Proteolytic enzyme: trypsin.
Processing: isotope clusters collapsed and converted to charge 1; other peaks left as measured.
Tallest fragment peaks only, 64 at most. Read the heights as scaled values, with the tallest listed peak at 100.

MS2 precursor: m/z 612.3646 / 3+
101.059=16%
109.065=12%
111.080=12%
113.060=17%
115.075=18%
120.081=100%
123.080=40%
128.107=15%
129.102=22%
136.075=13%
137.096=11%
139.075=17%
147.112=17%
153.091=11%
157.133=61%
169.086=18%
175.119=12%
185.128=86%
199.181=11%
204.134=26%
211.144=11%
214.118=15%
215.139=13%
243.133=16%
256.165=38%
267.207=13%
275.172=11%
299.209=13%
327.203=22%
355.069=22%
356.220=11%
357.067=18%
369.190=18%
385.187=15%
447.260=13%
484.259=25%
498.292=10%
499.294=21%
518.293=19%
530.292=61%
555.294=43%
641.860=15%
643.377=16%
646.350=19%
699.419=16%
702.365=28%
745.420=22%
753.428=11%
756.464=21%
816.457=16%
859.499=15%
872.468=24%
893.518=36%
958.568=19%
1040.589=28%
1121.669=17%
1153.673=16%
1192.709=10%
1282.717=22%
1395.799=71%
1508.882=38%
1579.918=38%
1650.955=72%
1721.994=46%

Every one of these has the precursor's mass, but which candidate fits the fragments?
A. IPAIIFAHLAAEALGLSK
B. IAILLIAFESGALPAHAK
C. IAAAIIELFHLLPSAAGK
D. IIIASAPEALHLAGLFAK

Candidate C. The b and y ions that match come to 4 for A, 4 for B, 21 for C and 2 for D.

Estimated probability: 0.99
Fragment annotation:
120.081	imm(F)
129.102	y(1)-H2O
147.112	y(1)
157.133	a(2)
185.128	b(2)
204.134	y(2)
211.144	int LP
214.118	int AAA
215.139	int IE-CO
243.133	int IE
256.165	b(3)
275.172	y(3)
299.209	a(4)
327.203	b(4)
356.220	int IIE
447.260	y(9)²⁺
530.292	y(6)
641.860	y(12)²⁺
643.377	y(7)
756.464	y(8)
893.518	y(9)
1040.589	y(10)
1153.673	y(11)
1192.709	b(11)
1282.717	y(12)
1395.799	y(13)
1508.882	y(14)
1579.918	y(15)
1650.955	y(16)
1721.994	y(17)